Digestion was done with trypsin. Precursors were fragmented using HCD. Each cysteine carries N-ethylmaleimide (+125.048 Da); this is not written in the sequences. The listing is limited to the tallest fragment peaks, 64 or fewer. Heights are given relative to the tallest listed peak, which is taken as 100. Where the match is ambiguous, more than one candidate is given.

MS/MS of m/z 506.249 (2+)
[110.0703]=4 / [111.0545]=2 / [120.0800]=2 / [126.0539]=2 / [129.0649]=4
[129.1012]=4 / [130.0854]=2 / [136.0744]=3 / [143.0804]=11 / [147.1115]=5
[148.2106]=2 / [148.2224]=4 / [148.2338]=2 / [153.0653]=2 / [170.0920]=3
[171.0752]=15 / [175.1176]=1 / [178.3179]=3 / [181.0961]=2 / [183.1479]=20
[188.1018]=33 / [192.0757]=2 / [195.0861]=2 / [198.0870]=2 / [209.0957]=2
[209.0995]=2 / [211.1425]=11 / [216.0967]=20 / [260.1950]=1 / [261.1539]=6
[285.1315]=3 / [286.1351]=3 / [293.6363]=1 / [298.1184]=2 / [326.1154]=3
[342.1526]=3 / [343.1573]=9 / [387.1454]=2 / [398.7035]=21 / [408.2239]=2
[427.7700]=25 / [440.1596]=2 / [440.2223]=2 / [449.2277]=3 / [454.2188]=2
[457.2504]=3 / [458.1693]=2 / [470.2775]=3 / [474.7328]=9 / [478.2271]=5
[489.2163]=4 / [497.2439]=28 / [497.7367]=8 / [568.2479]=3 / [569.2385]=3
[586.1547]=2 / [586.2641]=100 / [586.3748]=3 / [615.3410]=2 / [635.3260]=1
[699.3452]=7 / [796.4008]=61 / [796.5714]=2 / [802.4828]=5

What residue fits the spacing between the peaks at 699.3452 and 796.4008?
A gap of 97.0556 fits proline (P), residue mass 97.0528.

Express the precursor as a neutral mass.
Neutral mass: 1010.483 Da; formula: (m/z − 1.00728) × 2.

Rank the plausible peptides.
- NTPIPCNK (99%)

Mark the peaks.
- y1-H2O, 129.1012
- y1-NH3, 130.0854
- y1, 147.1115
- internal PI-CO, 183.1479
- a2, 188.1018
- b2-H2O, 198.0870
- internal PI, 211.1425
- b2, 216.0967
- y2, 261.1539
- y4 2+, 293.6363
- internal PC-CO, 298.1184
- internal PC, 326.1154
- y6 2+, 398.7035
- b4-H2O, 408.2239
- internal PCN, 440.1596
- y7-H2O 2+, 440.2223
- y7 2+, 449.2277
- y3, 489.2163
- precursor-H2O 2+, 497.2439
- precursor-NH3 2+, 497.7367
- y4-NH3, 569.2385
- y4, 586.2641
- y5, 699.3452
- y6, 796.4008

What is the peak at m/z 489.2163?
You are looking at y3 at m/z 489.2163, which corresponds to the last 3 residues (CNK), charge 1+.